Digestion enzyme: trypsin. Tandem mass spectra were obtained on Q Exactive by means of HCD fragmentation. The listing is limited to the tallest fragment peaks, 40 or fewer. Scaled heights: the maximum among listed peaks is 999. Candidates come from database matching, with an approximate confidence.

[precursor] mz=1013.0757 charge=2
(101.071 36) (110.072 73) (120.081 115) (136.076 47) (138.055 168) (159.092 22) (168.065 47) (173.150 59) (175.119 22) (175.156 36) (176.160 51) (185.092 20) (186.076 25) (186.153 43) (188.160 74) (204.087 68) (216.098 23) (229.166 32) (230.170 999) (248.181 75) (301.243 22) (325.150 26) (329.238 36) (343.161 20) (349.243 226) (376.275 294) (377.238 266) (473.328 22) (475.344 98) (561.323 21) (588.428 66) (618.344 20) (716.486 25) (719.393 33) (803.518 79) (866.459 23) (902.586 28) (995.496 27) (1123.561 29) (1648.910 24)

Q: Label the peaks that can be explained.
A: y1 (376.275), y2 (475.344), y3 (588.428), y4 (716.486), y5 (803.518), y6 (902.586), y13 (1648.910), b1 (377.238), b3 (561.323), b4 (618.344), b5 (719.393), b6 (866.459), b7 (995.496), b8 (1123.561), a1 (349.243), PS internal (185.092), SQ internal (216.098), PSGT internal (343.161), immonium Q (101.071), immonium F (120.081), intact tag (230.170)

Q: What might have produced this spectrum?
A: [+229.1629]-FPSGTFEQVSQLVK[+229.1629]
Certainty: 99%

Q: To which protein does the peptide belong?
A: Vitamin D-binding protein (GC, P02774), residues 52 to 65.

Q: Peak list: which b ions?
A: b1, b3, b4, b5, b6, b7 and b8.

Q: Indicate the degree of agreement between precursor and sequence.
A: +1.0 ppm, based on a calculated m/z of 1013.0747.